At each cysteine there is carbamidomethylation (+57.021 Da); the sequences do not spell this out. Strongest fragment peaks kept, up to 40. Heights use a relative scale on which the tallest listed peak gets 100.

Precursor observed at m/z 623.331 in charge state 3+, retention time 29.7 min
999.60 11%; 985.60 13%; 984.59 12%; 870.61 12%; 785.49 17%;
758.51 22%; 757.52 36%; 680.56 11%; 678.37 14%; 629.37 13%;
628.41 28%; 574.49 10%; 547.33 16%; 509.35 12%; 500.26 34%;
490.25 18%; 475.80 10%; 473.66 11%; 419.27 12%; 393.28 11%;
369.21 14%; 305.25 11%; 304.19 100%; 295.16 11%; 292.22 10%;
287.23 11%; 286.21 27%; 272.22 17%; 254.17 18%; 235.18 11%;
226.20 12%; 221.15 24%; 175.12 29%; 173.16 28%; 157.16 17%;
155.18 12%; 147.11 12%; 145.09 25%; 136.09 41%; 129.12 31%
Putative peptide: KGDHAIYVNIEKNNPR
Match confidence: secure
Molecular formula: C81H130N26O25 | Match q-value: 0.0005 | Neutral mass: 1866.971 Da | Stretches of unproven order: K1-A5, I6-Y7, N9-I10
Interpreted peaks:
| m/z | ion |
|---|---|
| 136.09 | immonium Y |
| 157.16 | y1-18 |
| 175.12 | y1 |
| 254.17 | y2-18 |
| 272.22 | y2 |
| 369.21 | y3-17 |
| 393.28 | b7^2 |
| 500.26 | y4 |
| 509.35 | b5 |
| 547.33 | b10-18^2 |
| 628.41 | y5 |
| 629.37 | y5 13C |
| 680.56 | y11^2 |
| 757.52 | y6 |
| 758.51 | y6 13C |
| 785.49 | b7 |
| 870.61 | y7 or y15^2 |
| 984.59 | y8 |

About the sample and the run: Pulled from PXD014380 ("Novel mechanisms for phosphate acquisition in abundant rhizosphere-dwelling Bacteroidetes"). The sample under study is from Flavobacterium sp. 316. Experimental condition: strain: DSM2064 (UW101); treatment: phosphate replete; dose: 1.4 mM KH2PO4; medium: Minimal A medium with glucose. The digest was prepared with trypsin. Instrument = Orbitrap Fusion ETD. Fragment masses are of low resolution, good to about 0.5 m/z.